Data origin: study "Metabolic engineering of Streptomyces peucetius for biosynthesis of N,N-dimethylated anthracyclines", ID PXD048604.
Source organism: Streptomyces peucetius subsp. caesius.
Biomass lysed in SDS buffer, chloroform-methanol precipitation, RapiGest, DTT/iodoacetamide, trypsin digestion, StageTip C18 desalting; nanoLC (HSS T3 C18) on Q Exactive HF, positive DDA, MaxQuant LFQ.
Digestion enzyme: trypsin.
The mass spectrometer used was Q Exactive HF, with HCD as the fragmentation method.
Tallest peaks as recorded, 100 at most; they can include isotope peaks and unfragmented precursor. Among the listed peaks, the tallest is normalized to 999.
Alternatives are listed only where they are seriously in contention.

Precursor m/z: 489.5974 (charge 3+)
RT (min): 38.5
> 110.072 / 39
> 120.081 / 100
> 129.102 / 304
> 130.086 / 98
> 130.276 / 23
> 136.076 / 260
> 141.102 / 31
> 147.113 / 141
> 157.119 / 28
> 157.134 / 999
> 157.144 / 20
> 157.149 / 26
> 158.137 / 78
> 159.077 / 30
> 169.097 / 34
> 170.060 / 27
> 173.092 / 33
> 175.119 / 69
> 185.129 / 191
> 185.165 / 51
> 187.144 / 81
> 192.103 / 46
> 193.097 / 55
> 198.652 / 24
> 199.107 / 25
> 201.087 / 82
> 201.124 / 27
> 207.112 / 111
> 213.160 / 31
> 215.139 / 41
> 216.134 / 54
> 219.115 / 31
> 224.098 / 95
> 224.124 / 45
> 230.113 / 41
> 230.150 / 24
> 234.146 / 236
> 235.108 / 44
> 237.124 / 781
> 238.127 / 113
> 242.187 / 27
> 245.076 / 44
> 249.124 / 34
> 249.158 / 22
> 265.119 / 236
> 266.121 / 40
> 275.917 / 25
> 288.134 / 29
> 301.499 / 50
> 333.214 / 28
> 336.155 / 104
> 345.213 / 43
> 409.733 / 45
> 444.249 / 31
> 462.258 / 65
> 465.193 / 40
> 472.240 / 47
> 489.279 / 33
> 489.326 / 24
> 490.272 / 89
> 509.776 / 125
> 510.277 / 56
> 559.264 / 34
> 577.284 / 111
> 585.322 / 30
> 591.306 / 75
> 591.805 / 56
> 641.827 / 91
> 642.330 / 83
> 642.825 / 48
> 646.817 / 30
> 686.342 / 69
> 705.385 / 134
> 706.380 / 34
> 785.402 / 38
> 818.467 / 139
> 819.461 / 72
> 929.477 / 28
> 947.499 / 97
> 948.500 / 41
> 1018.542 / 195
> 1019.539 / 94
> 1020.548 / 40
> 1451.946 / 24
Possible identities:
1) AITYAELKDEVSK: secure
Molecular formula: C65H107N15O23
Precursor mass error: +2.7 ppm
Matched intensity: 77%
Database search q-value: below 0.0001
Precursor neutral mass: 1465.770 Da
Marked peaks:
129.102 y1-H2O
130.086 y1-NH3
136.076 Y immonium
147.113 y1
157.134 a2
158.137 a2+i
173.092 int AE-CO
185.129 b2
187.144 int IT-CO
201.087 int AE
207.112 int YA-CO
215.139 int IT
216.134 y2-H2O
234.146 y2
235.108 int YA
237.124 int TY-CO
238.127 int TY-CO+i
242.187 int LK
245.076 int DE
265.119 int TY
266.121 int TY+i
333.214 y3
336.155 int TYA
409.733 y7^2
444.249 y4-H2O
462.258 y4
472.240 int KDEV
509.776 y9^2
510.277 y9^2+i
577.284 y5
591.306 y10^2
591.805 y10^2+i
641.827 y11^2
642.330 y11^2+i
642.825 y11^2+2i
705.385 y6
818.467 y7
947.499 y8
948.500 y8+i
1018.542 y9
1019.539 y9+i
1020.548 y9+2i